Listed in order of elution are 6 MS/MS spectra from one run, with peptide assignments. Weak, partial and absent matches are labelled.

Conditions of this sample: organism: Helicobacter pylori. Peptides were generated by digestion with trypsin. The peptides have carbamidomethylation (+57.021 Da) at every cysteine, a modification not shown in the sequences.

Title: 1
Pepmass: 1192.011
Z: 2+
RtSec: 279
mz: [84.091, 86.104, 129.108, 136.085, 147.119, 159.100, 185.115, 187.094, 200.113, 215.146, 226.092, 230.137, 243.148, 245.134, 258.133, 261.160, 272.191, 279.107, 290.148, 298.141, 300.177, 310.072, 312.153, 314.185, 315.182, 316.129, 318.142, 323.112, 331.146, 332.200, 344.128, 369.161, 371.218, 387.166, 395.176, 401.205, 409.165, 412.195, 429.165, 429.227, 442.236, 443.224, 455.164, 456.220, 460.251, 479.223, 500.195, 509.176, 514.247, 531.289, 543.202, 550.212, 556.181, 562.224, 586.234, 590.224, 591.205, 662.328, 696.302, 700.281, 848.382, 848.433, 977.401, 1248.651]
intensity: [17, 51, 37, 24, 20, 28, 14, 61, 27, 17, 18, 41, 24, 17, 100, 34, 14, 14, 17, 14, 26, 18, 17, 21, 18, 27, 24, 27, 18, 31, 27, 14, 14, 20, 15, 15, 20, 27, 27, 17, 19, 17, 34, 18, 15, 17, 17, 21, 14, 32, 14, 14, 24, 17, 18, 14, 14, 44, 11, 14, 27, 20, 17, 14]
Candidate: AWIENNDYESLAEWMAQANK
Confidence: 0.90
Calculated mass: 2382.0587 Da; Share of listed intensity explained: 39%; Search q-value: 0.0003; Stretches of unproven order: A1-W2, E4-E9, S10-E13
Peaks accounted for:
129.11	y1-H2O+
147.12	y1+
230.14	a2+
243.15	y2-H2O+
258.13	b2+
261.16	y2+
314.19	y3-H2O+
315.18	y3-NH3+
331.15	int(MAQ)
332.20	y3+
344.13	int(NND)
371.22	b3+
401.21	int(ESLA)
429.23	int(WIE)
443.22	y4-NH3+
460.25	y4+
514.25	y5-NH3+
531.29	y5+
662.33	y6+
848.43	y7+
1248.65	y11+

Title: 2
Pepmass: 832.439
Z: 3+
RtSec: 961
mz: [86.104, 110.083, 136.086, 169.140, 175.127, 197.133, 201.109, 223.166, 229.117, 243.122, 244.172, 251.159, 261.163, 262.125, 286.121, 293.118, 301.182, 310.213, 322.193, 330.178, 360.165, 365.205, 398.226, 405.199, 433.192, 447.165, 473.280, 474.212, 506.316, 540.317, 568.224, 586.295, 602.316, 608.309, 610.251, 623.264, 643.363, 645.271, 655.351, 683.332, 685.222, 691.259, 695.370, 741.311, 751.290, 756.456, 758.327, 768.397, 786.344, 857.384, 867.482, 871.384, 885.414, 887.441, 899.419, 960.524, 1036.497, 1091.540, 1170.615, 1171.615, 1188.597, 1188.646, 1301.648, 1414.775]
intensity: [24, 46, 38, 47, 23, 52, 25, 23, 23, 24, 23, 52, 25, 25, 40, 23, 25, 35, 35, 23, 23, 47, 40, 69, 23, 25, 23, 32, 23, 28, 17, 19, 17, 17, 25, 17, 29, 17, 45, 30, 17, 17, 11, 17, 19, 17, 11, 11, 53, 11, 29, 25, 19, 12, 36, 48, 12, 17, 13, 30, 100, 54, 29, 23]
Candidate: VPVIYEENHLLPMGFIHLAFR
Confidence: 0.90
Calculated mass: 2494.3195 Da; Share of listed intensity explained: 34%; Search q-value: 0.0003; Stretches of unproven order: V1-P2, V3-H9, G14-F15, L18-A19, F20-R21
Peaks accounted for:
169.14	a2+
197.13	b2+
286.12	int(PMG)
310.21	int(PVI)
322.19	y2+
398.23	int(FIH)
433.19	int(PMGF)
473.28	int(PVIY)
506.32	y4+
586.30	y10-NH3++
602.32	int(PVIYE)
643.36	y5+
683.33	int(PMGFIH)
756.46	y6+
768.40	b13++
960.52	y8+
1091.54	y9+
1171.62	y10-NH3+
1188.65	y10+
1414.78	y12+

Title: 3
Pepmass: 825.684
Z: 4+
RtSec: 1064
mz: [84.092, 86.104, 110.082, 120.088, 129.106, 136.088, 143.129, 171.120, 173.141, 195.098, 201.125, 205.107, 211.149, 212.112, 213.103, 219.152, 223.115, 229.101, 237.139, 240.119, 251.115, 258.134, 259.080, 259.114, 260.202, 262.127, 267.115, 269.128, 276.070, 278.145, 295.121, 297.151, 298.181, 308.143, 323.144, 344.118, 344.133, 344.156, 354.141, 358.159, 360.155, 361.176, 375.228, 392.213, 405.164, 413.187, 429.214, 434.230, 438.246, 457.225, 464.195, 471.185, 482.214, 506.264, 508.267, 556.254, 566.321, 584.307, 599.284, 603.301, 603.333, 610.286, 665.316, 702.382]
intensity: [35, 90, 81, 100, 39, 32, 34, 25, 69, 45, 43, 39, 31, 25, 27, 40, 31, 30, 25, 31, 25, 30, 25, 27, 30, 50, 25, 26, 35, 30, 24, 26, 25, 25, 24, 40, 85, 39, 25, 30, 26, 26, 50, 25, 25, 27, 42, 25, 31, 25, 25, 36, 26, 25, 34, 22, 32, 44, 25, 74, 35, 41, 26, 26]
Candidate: GLGNLFSLVHESQKPISYLSIGQEVPMDLK
Confidence: 0.60
Lower-ranked matches: another sequence or form [0.40]
Peaks accounted for:
129.11	y1-H2O+
171.12	b2+
260.20	y2+
375.23	y3+
438.25	b5-NH3+
506.26	y4+
584.31	b11++
603.33	y5+
702.38	y6+

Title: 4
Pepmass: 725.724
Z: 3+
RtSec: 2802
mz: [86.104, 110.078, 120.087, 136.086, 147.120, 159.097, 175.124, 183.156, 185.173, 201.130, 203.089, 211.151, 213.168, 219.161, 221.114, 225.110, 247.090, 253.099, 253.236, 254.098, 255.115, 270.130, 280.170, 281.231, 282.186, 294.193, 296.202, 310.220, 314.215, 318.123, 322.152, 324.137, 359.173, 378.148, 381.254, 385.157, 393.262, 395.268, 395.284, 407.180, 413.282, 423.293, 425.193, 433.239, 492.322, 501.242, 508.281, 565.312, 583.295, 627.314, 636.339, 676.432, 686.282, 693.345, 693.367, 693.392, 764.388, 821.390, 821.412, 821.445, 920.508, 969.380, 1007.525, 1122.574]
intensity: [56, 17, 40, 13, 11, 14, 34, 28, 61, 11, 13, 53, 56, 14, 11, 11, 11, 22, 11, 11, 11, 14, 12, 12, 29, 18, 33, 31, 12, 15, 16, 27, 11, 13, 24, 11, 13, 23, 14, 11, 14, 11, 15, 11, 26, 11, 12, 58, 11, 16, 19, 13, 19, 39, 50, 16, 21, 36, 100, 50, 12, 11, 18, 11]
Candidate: LVLSLPLVAM[+15.9949]DSVGAGAGSFVR
Confidence: 0.99
Calculated mass: 2174.1769 Da; Share of listed intensity explained: 28%; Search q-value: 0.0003; Stretches of unproven order: L1-S4, L5-M10, S19-V21
Peaks accounted for:
175.12	y1+
381.25	int(PLVA)
395.27	b4-H2O+
413.28	b4+
423.29	int(LPLV)
508.28	y4+
565.31	y5+
636.34	y6+
693.37	y7+
764.39	y8+
821.41	y9+
920.51	y10+
1007.53	y11+
1122.57	y12+

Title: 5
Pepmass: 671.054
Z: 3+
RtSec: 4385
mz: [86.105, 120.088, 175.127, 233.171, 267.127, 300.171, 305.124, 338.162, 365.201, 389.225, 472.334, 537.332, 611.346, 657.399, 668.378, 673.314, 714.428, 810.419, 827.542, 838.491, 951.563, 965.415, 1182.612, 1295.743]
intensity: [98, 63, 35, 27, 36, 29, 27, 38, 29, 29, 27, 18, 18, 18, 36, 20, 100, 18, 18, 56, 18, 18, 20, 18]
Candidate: LGFILATLGSSIGLGHIWR
Confidence: 0.90
Calculated mass: 2010.1415 Da; Share of listed intensity explained: 32%; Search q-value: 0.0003; Stretches of unproven order: L1-T7, G9-S11, G13-L14, H16-W18
Peaks accounted for:
175.13	y1+
300.17	b3-H2O+
365.20	int(GLGH)
611.35	y4+
668.38	y5+
838.49	y7+
951.56	y8+
1182.61	y11+
1295.74	y12+

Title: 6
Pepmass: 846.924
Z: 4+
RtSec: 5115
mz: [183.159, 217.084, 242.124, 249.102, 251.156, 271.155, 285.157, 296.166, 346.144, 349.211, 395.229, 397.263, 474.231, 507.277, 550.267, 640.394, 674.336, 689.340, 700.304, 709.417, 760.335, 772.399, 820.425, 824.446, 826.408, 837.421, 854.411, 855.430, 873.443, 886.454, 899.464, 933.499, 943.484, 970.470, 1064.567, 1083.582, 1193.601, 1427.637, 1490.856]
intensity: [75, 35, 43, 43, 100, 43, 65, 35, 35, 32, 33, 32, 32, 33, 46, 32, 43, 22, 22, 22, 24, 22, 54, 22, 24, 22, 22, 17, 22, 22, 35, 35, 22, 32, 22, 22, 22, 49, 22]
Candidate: KQGVLNMDTPLTTAETASVFSEMLFFEHLK
Confidence: 0.60
Lower-ranked matches: another sequence or form [0.40]
Peaks accounted for:
285.16	int(QGV)
296.17	b3-H2O+
395.23	b4-H2O+
397.26	y3+
640.39	b6+
820.43	y6+
886.45	b8+
933.50	y7+
970.47	b9-NH3+
1064.57	y8+
1193.60	y9+